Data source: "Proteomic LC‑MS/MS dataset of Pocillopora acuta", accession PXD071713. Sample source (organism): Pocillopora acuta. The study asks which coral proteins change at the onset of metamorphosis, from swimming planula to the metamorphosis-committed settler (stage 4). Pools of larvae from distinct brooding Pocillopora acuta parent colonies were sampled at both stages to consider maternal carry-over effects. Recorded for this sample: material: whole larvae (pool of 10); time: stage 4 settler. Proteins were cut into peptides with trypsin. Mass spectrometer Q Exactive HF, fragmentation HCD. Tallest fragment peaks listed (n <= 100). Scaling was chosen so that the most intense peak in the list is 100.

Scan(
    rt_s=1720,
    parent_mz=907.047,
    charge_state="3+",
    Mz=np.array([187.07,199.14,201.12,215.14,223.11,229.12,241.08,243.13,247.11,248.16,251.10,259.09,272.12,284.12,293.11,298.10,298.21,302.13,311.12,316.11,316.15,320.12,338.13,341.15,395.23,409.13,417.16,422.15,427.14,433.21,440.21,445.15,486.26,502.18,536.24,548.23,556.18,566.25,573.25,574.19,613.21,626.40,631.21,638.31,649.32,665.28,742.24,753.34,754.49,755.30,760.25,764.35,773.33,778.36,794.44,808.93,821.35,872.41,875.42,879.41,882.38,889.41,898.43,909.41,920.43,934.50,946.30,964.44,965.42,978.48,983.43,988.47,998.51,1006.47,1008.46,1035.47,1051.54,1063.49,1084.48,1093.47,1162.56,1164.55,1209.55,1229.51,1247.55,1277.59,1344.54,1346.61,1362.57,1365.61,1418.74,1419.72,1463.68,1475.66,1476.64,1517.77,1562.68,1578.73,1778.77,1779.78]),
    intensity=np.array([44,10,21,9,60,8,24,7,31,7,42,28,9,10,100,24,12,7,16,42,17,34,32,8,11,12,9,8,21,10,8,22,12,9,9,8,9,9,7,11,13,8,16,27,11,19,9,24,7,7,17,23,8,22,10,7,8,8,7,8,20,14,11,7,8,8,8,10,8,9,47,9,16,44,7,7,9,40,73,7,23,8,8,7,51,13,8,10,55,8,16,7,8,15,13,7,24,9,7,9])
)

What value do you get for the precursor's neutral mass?
Computed: 2718.119 Da. Method: (m/z − 1.00728) × 3.

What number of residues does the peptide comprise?
Residue count: 24.

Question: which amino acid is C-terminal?
Tyrosine, i.e. Y.

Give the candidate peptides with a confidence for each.
LEKDYEEVGVDSVDAEGEEEGEEY
Match probability: 99%

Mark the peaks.
215.14 -> a2 | 243.13 -> b2 | 272.12 -> internal GVD | 284.12 -> internal VDS-H2O | 293.11 -> y2-H2O | 298.10 -> internal DAE-H2O | 302.13 -> internal VDS | 311.12 -> y2 | 316.11 -> internal DAE | 417.16 -> internal DSVD | 422.15 -> y3-H2O | 445.15 -> internal EGEE | 486.26 -> b4 | 536.24 -> internal EKDY | 649.32 -> b5 | 778.36 -> b6 | 909.41 -> b17-H2O^2 | 978.48 -> a8 | 988.47 -> b8-H2O | 1006.47 -> b8 | 1063.49 -> b9 | 1162.56 -> b10 | 1277.59 -> b11 | 1346.61 -> b12-H2O | 1463.68 -> b13 | 1578.73 -> b14

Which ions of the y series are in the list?
y2.

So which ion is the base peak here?
m/z 293.11 is y2-H2O: the last 2 residues (EY), charge 1+ after loss of water.

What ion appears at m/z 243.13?
What appears at m/z 243.13 is b2, namely the first 2 residues (LE), charge 1+.

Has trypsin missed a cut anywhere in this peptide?
The missed-cleavage count is 1, with no cut after K3.